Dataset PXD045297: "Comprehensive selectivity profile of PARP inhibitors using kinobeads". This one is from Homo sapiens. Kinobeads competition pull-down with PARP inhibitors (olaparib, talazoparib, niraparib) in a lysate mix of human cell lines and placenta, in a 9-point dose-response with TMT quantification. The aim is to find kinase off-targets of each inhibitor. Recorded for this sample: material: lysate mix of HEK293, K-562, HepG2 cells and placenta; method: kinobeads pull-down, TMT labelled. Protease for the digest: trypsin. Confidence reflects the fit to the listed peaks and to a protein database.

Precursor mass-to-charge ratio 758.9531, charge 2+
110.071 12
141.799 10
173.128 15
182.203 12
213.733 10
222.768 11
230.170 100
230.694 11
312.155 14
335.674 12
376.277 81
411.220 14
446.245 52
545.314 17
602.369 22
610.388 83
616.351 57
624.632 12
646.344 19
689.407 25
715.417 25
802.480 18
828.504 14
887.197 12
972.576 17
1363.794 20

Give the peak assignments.
230.170 intact tag | 376.277 y1 | 616.351 b4 | 446.245 b2 | 689.407 y4 | 715.417 b5 | 602.369 y3 | 802.480 y5 | 545.314 b3 | 972.576 y7 | 828.504 b6

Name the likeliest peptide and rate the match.
(+229.16)-SEVAVLSPEK(+229.16), probability 99%